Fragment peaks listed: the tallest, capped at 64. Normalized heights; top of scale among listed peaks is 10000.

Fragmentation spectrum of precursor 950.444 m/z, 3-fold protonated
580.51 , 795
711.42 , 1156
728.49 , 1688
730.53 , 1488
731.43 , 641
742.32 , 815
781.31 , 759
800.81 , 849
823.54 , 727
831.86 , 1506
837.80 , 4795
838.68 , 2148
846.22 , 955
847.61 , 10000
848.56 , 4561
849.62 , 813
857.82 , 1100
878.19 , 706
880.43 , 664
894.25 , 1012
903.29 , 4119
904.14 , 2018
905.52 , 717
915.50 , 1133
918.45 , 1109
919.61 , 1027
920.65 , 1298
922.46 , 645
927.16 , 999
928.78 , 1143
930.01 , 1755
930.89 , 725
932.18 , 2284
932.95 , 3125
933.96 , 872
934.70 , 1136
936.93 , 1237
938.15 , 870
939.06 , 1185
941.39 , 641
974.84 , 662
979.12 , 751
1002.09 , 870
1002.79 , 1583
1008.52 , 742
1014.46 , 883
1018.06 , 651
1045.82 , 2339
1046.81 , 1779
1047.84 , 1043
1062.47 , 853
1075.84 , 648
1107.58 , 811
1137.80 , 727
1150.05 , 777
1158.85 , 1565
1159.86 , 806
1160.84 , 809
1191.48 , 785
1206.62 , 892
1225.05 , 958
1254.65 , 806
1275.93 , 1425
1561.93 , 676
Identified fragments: 847.61 is y8 | 1045.82 is y10 +VV | 1158.85 is y11 +L | 728.49 is b7 | 903.29 is b17++ | 1002.09 is b19++ +VV | 1225.05 is b23++ | 1137.80 is y22-H2O++ | 711.42 is b7-NH3 | 837.80 is b16-H2O++ | 894.25 is b17-H2O++ | 848.56 is y8 iso1 | 1046.81 is y10 iso1 | 1159.86 is y11 iso1
Candidate sequences: {"ENGEQAVEADM(ox)DEGSLLVVPANYPSAK": "highly likely"}
Chemical formula: C120H189N31O47S; Theoretical neutral mass: 2848.3073 Da; Matched intensity: 41%; Cleavages seen: 5 of 26; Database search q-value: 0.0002; Neutral mass: 2848.310 Da

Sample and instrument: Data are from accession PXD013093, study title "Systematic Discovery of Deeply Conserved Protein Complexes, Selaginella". The material is from Selaginella moellendorffii. The sample: run type: fraction series; material: green tissue; extract: native protein extract, size exclusion chromatography; fraction: SEC fraction 03. Proteins were cut into peptides with trypsin. Instrument for these spectra: Orbitrap Fusion Lumos. Expect fragment mass errors of up to 0.5 m/z.